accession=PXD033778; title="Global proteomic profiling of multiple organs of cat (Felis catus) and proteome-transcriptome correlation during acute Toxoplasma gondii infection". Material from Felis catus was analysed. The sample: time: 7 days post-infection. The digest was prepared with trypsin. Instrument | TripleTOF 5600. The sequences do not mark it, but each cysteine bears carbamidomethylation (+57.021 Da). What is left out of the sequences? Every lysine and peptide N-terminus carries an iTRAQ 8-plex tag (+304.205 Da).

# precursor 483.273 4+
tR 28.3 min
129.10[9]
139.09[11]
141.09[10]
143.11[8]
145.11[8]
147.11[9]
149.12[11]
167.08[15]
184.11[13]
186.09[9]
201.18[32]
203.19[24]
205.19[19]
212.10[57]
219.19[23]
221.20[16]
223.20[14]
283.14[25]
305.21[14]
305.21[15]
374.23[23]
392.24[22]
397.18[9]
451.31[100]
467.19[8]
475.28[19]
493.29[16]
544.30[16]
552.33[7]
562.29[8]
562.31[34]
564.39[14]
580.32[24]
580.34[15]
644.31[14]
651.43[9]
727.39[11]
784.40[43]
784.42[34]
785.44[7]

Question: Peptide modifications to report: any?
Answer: No, none to report.

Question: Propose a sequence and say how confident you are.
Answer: STSFGVPNANSIK
Confidence in the match: very high
Close rivals: nothing close

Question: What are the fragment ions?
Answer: 451.31 -> y(1)+ | 564.39 -> y(2)+ | 651.43 -> y(3)+ | 392.24 -> b(1)+ | 493.29 -> b(2)+ | 580.32 -> b(3)+ | 727.39 -> b(4)+ | 784.40 -> b(5)+ | 374.23 -> y(4)-H2O++ | 475.28 -> b(2)-H2O+ | 562.31 -> b(3)-H2O+ | 552.33 -> a(3)+ | 397.18 -> int PNAN | 305.21 -> cleaved tag